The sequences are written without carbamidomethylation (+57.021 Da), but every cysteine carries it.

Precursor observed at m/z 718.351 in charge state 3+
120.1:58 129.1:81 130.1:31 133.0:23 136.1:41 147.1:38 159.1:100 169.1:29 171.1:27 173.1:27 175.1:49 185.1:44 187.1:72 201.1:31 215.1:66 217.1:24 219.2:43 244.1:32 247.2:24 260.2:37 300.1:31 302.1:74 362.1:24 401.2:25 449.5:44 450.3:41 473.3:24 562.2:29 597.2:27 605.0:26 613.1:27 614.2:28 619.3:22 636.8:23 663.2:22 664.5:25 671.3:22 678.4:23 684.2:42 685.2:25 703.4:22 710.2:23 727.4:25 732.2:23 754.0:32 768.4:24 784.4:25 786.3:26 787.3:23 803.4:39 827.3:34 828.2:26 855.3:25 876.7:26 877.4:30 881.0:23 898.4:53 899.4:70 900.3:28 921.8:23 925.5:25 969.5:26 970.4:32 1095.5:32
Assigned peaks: 147.1 is y1; 260.2 is y2; 703.4 is y13++; 754.0 is y14++; 803.4 is y15++; 187.1 is b2; 302.1 is b3; 401.2 is b4; 129.1 is y1-H2O; 636.8 is y12-H2O++; 169.1 is b2-H2O; 159.1 is a2; 619.3 is a6; 597.2 is y5 or b12++; 120.1 is F immonium; 136.1 is Y immonium
Potential peptides:
#1 SVDVFVTDESGGYISAEHIK (confidence 99%)
Elemental formula: C95H145N23O34 | Matched intensity: 33% | Cleavages seen: 8 of 19 | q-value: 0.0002 | Protein: Symplekin (Sym, Q8MSU4) | Residues: 1103-1122 | Species: Drosophila melanogaster

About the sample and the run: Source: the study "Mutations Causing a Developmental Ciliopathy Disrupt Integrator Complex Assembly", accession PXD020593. Organisms in this study: Drosophila melanogaster and Homo sapiens. Nuclear extracts, anti-FLAG agarose immunoprecipitation, S-Trap digestion with trypsin; nanoLC-MS/MS on C18 PepMap column, Orbitrap Fusion, positive mode top-speed DDA with ion-trap CID MS/MS, label free. The sample: strain: S2. Enzymatic digestion was performed using trypsin. The instrument in this experiment was Orbitrap Fusion. MS2 resolution: low (0.5 m/z tolerance).